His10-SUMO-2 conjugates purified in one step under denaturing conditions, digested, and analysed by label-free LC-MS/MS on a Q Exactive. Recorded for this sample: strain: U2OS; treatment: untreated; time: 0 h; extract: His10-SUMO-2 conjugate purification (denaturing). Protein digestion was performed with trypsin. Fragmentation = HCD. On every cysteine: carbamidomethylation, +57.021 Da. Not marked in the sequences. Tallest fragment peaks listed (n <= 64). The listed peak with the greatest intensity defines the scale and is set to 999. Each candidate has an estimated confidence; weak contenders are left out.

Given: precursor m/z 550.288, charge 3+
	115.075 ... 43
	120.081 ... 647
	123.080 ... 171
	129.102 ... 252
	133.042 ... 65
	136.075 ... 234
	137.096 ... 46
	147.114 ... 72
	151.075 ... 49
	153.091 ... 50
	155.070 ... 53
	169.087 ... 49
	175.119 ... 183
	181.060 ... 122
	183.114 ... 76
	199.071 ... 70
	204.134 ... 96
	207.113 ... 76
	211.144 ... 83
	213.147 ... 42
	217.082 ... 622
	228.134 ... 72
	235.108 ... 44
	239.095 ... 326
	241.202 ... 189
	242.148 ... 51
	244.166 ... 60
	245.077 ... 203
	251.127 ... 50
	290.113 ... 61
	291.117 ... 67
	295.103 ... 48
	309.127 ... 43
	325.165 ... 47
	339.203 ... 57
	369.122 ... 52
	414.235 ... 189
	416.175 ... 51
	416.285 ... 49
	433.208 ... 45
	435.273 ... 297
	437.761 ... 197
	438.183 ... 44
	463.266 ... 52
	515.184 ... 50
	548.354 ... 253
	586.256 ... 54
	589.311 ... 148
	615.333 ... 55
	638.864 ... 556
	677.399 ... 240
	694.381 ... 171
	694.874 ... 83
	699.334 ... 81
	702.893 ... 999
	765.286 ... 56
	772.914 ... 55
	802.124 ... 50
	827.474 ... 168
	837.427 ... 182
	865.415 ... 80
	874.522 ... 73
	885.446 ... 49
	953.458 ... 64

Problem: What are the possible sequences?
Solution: DEQGRLLCELFIR
Probability correct: 99%

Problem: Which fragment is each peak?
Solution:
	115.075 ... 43 ?
	120.081 ... 647 F immonium
	123.080 ... 171 ?
	129.102 ... 252 ?
	133.042 ... 65 C(cam) immonium
	136.075 ... 234 ?
	137.096 ... 46 ?
	147.114 ... 72 ?
	151.075 ... 49 ?
	153.091 ... 50 ?
	155.070 ... 53 ?
	169.087 ... 49 ?
	175.119 ... 183 y1
	181.060 ... 122 ?
	183.114 ... 76 ?
	199.071 ... 70 ?
	204.134 ... 96 ?
	207.113 ... 76 ?
	211.144 ... 83 ?
	213.147 ... 42 ?
	217.082 ... 622 a2
	228.134 ... 72 ?
	235.108 ... 44 ?
	239.095 ... 326 ?
	241.202 ... 189 ?
	242.148 ... 51 ?
	244.166 ... 60 ?
	245.077 ... 203 b2
	251.127 ... 50 ?
	290.113 ... 61 ?
	291.117 ... 67 ?
	295.103 ... 48 ?
	309.127 ... 43 ?
	325.165 ... 47 ?
	339.203 ... 57 y5²⁺
	369.122 ... 52 ?
	414.235 ... 189 ?
	416.175 ... 51 ?
	416.285 ... 49 ?
	433.208 ... 45 ?
	435.273 ... 297 y3
	437.761 ... 197 ?
	438.183 ... 44 ?
	463.266 ... 52 ?
	515.184 ... 50 ?
	548.354 ... 253 y4
	586.256 ... 54 b5
	589.311 ... 148 ?
	615.333 ... 55 ?
	638.864 ... 556 y10²⁺
	677.399 ... 240 y5
	694.381 ... 171 y11-NH3²⁺
	694.874 ... 83 ?
	699.334 ... 81 b6
	702.893 ... 999 y11²⁺
	765.286 ... 56 ?
	772.914 ... 55 ?
	802.124 ... 50 ?
	827.474 ... 168 ?
	837.427 ... 182 y6
	865.415 ... 80 ?
	874.522 ... 73 ?
	885.446 ... 49 ?
	953.458 ... 64 ?